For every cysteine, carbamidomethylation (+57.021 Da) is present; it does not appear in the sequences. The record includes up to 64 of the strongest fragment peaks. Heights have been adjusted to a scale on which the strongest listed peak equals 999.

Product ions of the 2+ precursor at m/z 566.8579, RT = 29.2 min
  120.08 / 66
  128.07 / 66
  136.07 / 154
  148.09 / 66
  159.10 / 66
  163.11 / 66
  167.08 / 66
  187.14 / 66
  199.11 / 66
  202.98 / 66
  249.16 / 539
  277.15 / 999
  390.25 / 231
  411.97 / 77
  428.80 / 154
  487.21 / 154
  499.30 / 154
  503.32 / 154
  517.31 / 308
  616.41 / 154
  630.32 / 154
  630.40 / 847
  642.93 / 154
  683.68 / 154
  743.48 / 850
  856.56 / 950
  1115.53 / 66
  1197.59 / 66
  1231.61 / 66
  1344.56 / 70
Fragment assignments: 249.16 a(2), 277.15 b(2), 499.30 y(4)-18, 503.32 b(4), 517.31 y(4), 616.41 b(5), 630.40 y(5), 743.48 y(6), 856.56 y(7)
Best candidate: LYIILTQIR (confident, 99%)
Chemical formula: C54H93N13O13
Precursor error: -0.3 ppm
Matched intensity: 70%
Cleavages seen: 4 of 8
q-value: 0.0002
Order taken from the database: L1-Y2, T6-R9

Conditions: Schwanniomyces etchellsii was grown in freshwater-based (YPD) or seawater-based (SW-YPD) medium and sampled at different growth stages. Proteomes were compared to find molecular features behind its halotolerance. Experimental condition: organism: Schwanniomyces etchellsii; strain: CECT 11406; material: yeast cells. Cleavage enzyme: trypsin. Mass spectrometer used: TripleTOF 6600+.